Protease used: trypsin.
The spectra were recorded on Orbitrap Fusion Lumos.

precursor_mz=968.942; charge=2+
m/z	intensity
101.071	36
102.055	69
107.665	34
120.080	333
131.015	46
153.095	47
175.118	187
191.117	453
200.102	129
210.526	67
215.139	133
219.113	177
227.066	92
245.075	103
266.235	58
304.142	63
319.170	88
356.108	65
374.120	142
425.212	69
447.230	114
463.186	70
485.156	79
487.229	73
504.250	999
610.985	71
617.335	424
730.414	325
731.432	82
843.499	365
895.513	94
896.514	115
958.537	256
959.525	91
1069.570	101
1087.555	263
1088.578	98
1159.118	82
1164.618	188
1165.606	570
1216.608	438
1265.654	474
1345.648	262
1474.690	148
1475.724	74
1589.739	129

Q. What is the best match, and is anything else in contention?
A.
1. AFEDEEEEDLLIGGAGSR | 99%

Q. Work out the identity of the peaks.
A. 102.055 (immonium E), 120.080 (immonium F), 175.118 (y1), 191.117 (a2), 219.113 (b2), 227.066 (int(ED-H2O)), 245.075 (int(ED)), 319.170 (y3), 356.108 (int(EDE-H2O)), 374.120 (int(EDE)), 447.230 (y5), 463.186 (b4), 487.229 (y6-NH3), 504.250 (y6), 617.335 (y7), 730.414 (y8), 843.499 (y9), 958.537 (y10), 1069.570 (y11-H2O), 1087.555 (y11), 1216.608 (y12), 1345.648 (y13), 1474.690 (y14), 1589.739 (y15)

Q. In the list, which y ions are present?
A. y1, y3, y5, y6, y7, y8, y9, y10, y11, y12, y13, y14 and y15.

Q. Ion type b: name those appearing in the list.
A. b2 and b4.

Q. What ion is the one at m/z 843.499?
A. m/z 843.499: y9, the last 9 residues (LLIGGAGSR), charge 1+.